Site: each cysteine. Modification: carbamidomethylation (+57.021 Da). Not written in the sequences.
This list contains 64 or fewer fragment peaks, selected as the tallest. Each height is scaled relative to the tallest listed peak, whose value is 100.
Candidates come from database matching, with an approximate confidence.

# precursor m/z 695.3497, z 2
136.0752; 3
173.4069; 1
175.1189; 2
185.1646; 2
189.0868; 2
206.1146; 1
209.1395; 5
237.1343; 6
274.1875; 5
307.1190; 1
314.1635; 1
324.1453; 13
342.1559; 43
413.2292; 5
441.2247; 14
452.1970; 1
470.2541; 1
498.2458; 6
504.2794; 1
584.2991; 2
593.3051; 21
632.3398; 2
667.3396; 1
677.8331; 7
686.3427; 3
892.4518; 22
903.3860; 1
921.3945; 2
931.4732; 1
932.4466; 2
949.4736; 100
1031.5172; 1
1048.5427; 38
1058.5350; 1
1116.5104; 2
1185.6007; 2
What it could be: {"GFHVGPYQTEVR": "99%"}
Modifications: none
Calculated monoisotopic mass: 1388.6837 Da
Error: +0.8 ppm
Matched intensity: 93%
Backbone bonds with an ion: 8 of 11
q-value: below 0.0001
Neutral mass: 1388.685 Da
Stretches of unproven order: G1-F2, P6-Y7, T9-E10
Marked peaks:
y1	175.1189
y2	274.1875
y4	504.2794
y5	632.3398
y7	892.4518
y8	949.4736
y9	1048.5427
y10	1185.6007
y10(2+)	593.3051
b3	342.1559
b4	441.2247
b5	498.2458
b10	1116.5104
y8-NH3	932.4466
y9-NH3	1031.5172
y10-H2O(2+)	584.2991
b3-H2O	324.1453
a3	314.1635
a4	413.2292
a5	470.2541
precursor-H2O(2+)	686.3427
int HV-CO	209.1395
int HV	237.1343
immonium Y	136.0752

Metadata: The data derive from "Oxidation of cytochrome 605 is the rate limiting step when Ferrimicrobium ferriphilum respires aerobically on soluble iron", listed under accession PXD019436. The analysed material came from Ferrimicrobium acidiphilum DSM 19497. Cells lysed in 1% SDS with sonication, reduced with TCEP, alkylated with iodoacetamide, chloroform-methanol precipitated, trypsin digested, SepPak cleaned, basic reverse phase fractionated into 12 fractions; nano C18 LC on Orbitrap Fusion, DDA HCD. Digestion enzyme: trypsin. Instrument and fragmentation method: Orbitrap Fusion, HCD.